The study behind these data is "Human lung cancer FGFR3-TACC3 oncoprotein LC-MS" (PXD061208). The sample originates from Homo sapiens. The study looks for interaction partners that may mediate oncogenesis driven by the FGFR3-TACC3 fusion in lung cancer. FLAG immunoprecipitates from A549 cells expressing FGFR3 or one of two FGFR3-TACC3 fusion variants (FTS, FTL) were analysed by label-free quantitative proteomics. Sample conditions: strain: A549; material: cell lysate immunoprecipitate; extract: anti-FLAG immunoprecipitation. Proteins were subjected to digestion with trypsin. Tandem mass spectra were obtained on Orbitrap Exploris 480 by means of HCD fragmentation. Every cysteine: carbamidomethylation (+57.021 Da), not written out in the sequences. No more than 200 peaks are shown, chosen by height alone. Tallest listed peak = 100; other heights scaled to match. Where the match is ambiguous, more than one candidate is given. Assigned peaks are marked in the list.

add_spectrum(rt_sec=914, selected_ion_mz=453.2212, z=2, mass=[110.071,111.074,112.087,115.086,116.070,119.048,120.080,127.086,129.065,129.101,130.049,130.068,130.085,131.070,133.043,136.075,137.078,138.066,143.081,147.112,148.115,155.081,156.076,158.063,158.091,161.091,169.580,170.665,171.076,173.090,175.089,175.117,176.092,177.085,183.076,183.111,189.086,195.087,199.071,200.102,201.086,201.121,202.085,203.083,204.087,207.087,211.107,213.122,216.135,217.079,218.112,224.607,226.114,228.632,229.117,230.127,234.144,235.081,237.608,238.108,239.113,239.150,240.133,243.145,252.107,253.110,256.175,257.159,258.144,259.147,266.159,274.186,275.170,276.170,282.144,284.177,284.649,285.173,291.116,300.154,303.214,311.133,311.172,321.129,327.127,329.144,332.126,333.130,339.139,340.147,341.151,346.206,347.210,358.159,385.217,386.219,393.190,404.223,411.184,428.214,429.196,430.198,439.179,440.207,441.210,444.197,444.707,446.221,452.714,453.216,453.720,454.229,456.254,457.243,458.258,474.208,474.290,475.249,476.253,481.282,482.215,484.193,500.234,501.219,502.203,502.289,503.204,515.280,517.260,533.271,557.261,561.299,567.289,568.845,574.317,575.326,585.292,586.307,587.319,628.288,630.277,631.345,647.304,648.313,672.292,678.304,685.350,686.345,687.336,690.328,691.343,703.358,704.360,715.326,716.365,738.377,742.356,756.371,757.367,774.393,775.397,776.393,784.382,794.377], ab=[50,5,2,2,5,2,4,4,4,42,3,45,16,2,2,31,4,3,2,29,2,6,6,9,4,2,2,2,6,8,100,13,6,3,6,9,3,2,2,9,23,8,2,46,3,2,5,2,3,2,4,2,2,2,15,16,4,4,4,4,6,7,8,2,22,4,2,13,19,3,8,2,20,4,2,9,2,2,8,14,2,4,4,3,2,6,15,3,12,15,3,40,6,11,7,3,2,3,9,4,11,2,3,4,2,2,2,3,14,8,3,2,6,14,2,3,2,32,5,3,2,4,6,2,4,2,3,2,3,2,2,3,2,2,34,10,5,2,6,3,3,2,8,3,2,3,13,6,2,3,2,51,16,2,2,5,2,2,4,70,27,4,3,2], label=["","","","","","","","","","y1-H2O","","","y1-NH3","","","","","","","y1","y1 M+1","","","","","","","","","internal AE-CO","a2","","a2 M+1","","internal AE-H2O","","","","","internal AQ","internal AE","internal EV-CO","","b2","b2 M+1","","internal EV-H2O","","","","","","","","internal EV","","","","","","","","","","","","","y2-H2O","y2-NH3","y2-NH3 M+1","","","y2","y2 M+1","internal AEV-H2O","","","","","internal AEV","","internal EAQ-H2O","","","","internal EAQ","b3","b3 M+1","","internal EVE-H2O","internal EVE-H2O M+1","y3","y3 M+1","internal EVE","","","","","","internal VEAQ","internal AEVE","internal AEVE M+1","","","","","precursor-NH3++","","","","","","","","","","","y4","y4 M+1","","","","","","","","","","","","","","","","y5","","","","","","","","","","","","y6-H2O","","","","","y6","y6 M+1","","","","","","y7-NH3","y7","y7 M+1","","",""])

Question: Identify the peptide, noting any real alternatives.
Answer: MAEVEAQK
Reliability: 99%

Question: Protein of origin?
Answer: Targeting protein for Xklp2 (TPX2, Q9ULW0), residues 678 to 685.

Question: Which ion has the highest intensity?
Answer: Assignment for m/z 175.089: a2, i.e. the first 2 residues (MA), charge 1+, minus CO.

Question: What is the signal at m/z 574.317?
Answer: m/z 574.317 corresponds to y5, i.e. the last 5 residues (VEAQK), charge 1+.

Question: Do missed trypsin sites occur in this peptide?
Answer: Zero missed sites.